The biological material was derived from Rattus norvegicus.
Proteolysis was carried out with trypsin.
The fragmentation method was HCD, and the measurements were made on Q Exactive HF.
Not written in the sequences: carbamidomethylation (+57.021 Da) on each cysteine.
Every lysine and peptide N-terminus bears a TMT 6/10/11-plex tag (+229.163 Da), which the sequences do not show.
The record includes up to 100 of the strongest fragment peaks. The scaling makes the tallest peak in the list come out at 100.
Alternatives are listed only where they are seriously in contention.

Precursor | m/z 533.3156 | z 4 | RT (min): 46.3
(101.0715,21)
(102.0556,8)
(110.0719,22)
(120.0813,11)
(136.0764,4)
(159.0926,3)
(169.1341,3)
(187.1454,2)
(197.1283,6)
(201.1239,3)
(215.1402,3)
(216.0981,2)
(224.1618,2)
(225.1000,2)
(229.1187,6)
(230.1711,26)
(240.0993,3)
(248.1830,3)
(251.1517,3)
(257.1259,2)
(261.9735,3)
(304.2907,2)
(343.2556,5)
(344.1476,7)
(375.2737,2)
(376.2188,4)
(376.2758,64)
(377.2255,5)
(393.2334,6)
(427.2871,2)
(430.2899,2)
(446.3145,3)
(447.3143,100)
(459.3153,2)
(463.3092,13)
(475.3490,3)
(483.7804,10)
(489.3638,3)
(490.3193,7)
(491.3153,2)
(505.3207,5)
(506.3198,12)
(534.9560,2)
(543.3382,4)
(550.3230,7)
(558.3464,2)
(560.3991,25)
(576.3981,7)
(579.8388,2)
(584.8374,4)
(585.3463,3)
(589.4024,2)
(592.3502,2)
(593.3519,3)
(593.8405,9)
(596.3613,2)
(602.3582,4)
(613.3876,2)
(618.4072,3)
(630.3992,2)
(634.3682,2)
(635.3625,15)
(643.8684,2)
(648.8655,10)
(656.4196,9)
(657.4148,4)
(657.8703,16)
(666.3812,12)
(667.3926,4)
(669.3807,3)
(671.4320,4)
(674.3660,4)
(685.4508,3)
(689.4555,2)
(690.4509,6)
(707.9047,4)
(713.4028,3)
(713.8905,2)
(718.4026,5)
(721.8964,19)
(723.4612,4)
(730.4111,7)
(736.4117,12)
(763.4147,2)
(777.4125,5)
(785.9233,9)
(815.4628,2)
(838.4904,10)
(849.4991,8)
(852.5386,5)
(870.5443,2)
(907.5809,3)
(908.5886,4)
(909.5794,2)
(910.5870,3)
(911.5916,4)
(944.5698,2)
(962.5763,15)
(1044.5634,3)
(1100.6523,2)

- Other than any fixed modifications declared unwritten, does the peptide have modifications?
  No, nothing to report.

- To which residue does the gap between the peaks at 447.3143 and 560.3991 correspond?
  Subtraction gives 113.0848, which matches the residue mass of leucine or isoleucine (L/I) (113.0841).

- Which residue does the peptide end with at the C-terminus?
  K, lysine.

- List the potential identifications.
  YLETLLHSQQQLAK
Confidence: 0.99

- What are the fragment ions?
  101.0715 immonium Q
102.0556 immonium E
110.0719 immonium H
136.0764 immonium Y
187.1454 int TL-CO
197.1283 int TL-H2O
215.1402 int TL
216.0981 int SQ
224.1618 y2++
225.1000 int HS
230.1711 whole tag
251.1517 int LH
257.1259 int QQ
376.2758 y1
393.2334 b1
430.2899 y2-NH3
447.3143 y2
506.3198 b2
550.3230 b7++
560.3991 y3
584.8374 y8++
593.8405 b8++
635.3625 b3
648.8655 b9-H2O++
657.8703 b9++
671.4320 y4-NH3
718.4026 b4-H2O
721.8964 b10++
736.4117 b4
777.4125 b11-NH3++
785.9233 b11++
849.4991 b5
944.5698 y6
962.5763 b6